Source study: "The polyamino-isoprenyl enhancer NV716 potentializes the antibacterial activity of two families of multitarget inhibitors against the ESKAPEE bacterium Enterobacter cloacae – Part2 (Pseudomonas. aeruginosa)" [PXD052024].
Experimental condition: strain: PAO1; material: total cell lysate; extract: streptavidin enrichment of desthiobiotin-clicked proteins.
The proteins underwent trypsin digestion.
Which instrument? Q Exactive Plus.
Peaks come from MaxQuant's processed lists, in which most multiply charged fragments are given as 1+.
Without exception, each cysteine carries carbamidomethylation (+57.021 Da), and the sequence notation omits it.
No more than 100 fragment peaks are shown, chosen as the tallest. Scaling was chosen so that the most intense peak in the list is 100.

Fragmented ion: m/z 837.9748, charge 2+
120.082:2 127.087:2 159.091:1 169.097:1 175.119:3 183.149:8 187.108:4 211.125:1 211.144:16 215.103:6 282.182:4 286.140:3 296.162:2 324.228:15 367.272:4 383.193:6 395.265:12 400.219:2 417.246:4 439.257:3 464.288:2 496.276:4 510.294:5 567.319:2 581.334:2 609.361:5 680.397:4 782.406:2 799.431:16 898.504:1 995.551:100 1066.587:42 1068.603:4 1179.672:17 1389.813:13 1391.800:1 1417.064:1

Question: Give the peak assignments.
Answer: [(175.119, "y1 +R"), (417.246, "y3 +LE"), (799.431, "y7"), (898.504, "y8 +V"), (995.551, "y9 +P"), (1066.587, "y10 +A"), (1179.672, "y11 +L"), (1389.813, "y13 +PL"), (215.103, "b2 +DV"), (286.140, "b3 +A"), (383.193, "b4 +P"), (496.276, "b5 +L"), (609.361, "b6 +L"), (680.397, "b7 +A"), (400.219, "y3-NH3"), (782.406, "y7-NH3"), (581.334, "y11-H2O²⁺"), (187.108, "a2"), (169.097, "AP internal"), (183.149, "PL-CO internal"), (211.144, "PL internal"), (282.182, "APL internal"), (324.228, "PLL internal"), (395.265, "APLL internal"), (464.288, "PVPGI internal")]

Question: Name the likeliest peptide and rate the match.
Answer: DVAPLLAPVPGIDLER, near certain, 99%

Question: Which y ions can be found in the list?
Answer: y1, y3, y7, y8, y9, y10, y11 and y13.